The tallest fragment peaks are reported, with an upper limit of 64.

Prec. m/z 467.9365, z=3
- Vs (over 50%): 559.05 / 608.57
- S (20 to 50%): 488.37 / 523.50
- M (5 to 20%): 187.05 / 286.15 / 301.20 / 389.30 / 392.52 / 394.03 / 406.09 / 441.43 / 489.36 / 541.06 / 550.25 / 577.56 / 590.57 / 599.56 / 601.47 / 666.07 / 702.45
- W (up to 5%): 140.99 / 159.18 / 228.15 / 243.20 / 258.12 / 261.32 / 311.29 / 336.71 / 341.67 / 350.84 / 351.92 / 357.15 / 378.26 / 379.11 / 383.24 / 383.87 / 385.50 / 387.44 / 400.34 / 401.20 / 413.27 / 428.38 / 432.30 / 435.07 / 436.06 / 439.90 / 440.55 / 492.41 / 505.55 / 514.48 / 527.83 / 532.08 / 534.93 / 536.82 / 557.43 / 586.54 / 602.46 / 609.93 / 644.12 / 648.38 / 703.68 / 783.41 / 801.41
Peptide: ADVANKTTLVKLE - firm
Elemental formula: C61H108N16O21
Calculated monoisotopic mass: 1400.7875 Da
Precursor error: +0.1 ppm
Explained intensity: 71%
From protein: Homoserine dehydrogenase (hom6, O94671)
Position in protein: 299-311
Protein's organism: Schizosaccharomyces pombe
Observed mass: 1400.788 Da
Stretches of unproven order: N5-T7, K11-E13
Ion assignments:
* 187.05 = b2
* 243.20 = y2-18
* 286.15 = b3
* 351.92 = y6(2+)
* 357.15 = b4
* 389.30 = y3
* 392.52 = b8-18(2+)
* 401.20 = b8(2+)
* 406.09 = y11(3+)
* 488.37 = y4
* 489.36 = y4 13C
* 523.50 = y9(2+)
* 559.05 = y10(2+)
* 599.56 = y11-18(2+)
* 601.47 = y5
* 602.46 = y5 13C
* 608.57 = y11(2+)
* 666.07 = y12(2+)
* 702.45 = y6
* 783.41 = b8-18
* 801.41 = b8

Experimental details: Origin (species): Schizosaccharomyces pombe OY26. The study compares proteases alternative to trypsin (elastase, AspN, GluC, chymotrypsin, proteinase K), alone or in sequential digestion with trypsin, for protein identification and sequence coverage in fission yeast whole cell lysates. The runs deposited here are replicate digests of one lysate with AspN or GluC. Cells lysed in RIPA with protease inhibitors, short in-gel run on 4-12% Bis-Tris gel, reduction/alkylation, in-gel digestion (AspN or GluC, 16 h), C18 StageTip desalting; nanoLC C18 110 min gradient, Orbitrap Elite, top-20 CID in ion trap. Conditions of this sample: strain: oy26; material: whole cell lysate; extract: in-gel digest with GluC. The sample was digested using Glu-C. Recorded with CID fragmentation (instrument: LTQ Orbitrap Elite). Fragment tolerance: 0.5 m/z.